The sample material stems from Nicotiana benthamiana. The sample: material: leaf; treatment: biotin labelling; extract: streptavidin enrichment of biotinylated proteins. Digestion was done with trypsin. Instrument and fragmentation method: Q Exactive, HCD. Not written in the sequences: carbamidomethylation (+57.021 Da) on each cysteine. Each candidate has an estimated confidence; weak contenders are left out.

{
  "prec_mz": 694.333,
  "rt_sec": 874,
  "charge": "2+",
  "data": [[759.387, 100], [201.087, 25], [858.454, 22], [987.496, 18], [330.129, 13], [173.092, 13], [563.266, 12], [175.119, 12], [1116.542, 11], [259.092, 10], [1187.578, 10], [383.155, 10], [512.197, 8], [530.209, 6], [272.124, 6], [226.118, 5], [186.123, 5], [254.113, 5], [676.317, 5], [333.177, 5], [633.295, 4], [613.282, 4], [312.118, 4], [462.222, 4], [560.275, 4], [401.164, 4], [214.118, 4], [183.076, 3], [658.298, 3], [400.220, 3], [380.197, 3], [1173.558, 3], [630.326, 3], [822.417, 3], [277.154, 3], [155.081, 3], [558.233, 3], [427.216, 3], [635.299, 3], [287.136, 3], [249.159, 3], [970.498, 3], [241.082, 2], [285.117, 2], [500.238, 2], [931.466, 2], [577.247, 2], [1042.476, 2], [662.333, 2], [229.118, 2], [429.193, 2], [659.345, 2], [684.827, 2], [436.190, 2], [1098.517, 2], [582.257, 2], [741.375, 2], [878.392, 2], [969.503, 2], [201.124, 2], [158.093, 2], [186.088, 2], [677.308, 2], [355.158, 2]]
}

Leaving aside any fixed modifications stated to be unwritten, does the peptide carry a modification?
No, none.

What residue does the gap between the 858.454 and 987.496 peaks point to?
Taking the difference yields 129.042, in agreement with glutamate (E), residue mass 129.043.

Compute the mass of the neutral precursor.
1386.651 Da, which is the difference m/z − 1.00728 multiplied by 2.

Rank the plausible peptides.
EAAEEVPVTEGEK (confidence 0.99)

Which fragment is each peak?
173.09: a2, 183.08: b2-H2O, 201.09: b2, 201.12: int VT, 229.12: int EV, 241.08: int EE-H2O, 254.11: b3-H2O, 259.09: int EE, 272.12: b3, 312.12: int AEE-H2O, 330.13: int AEE, 333.18: y3, 380.20: y7++, 383.16: b4-H2O, 401.16: b4, 427.22: int PVTE, 462.22: y4, 512.20: b5-H2O, 530.21: b5, 563.27: y5, 613.28: int PVTEGE, 662.33: y6, 741.38: y7-H2O, 759.39: y7, 858.45: y8, 987.50: y9, 1116.54: y10, 1187.58: y11

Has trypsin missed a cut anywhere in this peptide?
No, none.

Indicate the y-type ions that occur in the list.
y3, y4, y5, y6, y7, y8, y9, y10 and y11.

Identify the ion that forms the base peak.
m/z 759.387, ion y7, the last 7 residues (PVTEGEK), charge 1+.

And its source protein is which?
MAR-binding protein (MARBPF, Q9AV96, Nicotiana tabacum), residues 463 to 475.